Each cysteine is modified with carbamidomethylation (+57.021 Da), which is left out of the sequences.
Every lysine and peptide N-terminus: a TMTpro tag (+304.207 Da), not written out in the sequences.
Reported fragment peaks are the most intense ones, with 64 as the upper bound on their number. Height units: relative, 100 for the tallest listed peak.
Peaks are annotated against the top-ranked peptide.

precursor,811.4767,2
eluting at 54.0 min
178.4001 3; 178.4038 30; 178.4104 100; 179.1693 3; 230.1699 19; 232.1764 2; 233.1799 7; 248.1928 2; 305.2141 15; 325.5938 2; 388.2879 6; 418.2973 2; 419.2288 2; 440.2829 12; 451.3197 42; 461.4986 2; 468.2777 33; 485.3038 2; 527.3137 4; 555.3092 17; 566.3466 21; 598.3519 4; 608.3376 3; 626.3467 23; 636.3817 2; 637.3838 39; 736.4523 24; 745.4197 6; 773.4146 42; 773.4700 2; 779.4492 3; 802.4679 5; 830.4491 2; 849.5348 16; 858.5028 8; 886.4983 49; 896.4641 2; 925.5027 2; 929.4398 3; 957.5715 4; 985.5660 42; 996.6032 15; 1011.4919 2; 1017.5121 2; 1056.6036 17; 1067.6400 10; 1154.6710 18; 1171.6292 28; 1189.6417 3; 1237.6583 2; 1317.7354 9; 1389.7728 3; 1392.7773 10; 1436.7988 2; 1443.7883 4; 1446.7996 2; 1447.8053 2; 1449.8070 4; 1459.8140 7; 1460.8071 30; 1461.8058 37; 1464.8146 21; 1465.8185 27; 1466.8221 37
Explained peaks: 451.3197 -> y_1 +K; 566.3466 -> y_2 +D; 637.3838 -> y_3 +A; 736.4523 -> y_4 +V; 849.5348 -> y_5 +L; 996.6032 -> y_6 +F; 1067.6400 -> y_7 +A; 1154.6710 -> y_8 +S; 468.2777 -> b_1 +Y; 555.3092 -> b_2 +S; 626.3467 -> b_3 +A; 773.4146 -> b_4 +F; 886.4983 -> b_5 +L; 985.5660 -> b_6 +V; 1056.6036 -> b_7 +A; 1171.6292 -> b_8 +D; 608.3376 -> b_3-H2O; 440.2829 -> a_1; 527.3137 -> a_2; 598.3519 -> a_3; 745.4197 -> a_4; 858.5028 -> a_5; 957.5715 -> a_6; 802.4679 -> parent-H2O²⁺; 419.2288 -> int(SAFL); 305.2141 -> intact tag
Sequence: YSAFLVADK, almost certain
Modified residues: only the fixed ones | Chemical formula: C64[13C]14H122N12[15N]4O20 | Monoisotopic mass: 1620.9372 Da | Error: +1.0 ppm | Matched intensity: 56% | Cleavages seen: 8 of 8 | Source protein: Endoplasmin (HSP90B1, P14625) | Residues: 200-208 | Precursor neutral mass: 1620.939 Da | Order not shown by the fragments: none

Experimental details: The sample was prepared from Homo sapiens. Sample details: strain: HCT116; material: cell lysate; extract: soluble fraction after 48-58 °C heat gradient; multiplexed treatments: water control, O-acetyl-ADP-ribose, ADP-ribose, nicotinamide, NAD, AMP (1 mM each). Proteins were cut into peptides with trypsin. Note that the data were acquired on Orbitrap Fusion Lumos with HCD fragmentation.